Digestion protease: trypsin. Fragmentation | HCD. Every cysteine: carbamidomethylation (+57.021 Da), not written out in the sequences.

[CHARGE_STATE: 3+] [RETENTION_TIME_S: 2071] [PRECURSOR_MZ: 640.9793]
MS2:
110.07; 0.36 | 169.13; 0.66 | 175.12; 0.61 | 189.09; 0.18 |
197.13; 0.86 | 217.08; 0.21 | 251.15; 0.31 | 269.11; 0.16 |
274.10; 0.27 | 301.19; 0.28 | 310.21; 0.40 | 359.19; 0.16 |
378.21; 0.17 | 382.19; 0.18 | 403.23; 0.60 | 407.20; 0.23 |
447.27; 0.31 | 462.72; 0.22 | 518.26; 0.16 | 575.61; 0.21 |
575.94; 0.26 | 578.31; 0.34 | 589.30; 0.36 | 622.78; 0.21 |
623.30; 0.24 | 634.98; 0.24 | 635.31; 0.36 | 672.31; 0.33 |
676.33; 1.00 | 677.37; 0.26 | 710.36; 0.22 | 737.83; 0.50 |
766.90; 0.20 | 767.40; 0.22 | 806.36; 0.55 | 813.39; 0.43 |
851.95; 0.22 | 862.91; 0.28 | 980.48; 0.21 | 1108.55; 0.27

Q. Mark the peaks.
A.
| m/z | ion |
|---|---|
| 110.07 | immonium H |
| 169.13 | a2 |
| 175.12 | y1 |
| 189.09 | internal SE-CO |
| 197.13 | b2 |
| 217.08 | internal SE |
| 251.15 | internal LH |
| 269.11 | internal HM |
| 274.10 | internal SAD |
| 310.21 | b3 |
| 382.19 | internal LHM |
| 403.23 | y3 |
| 407.20 | y7++ |
| 447.27 | b4 |
| 518.26 | y4 |
| 575.61 | y15+++ |
| 575.94 | y15+++ 13C |
| 578.31 | b5 |
| 589.30 | y5 |
| 622.78 | y11++ |
| 634.98 | prec-H2O+++ |
| 635.31 | prec-NH3+++ |
| 672.31 | y12++ |
| 676.33 | y6 |
| 737.83 | y13++ |
| 806.36 | y14++ |
| 813.39 | y7 |
| 862.91 | y15++ |
| 980.48 | b9 |
| 1108.55 | b10 |

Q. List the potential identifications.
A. PVLHMVSSEQHSADLN[+0.9840]R (confidence 0.99)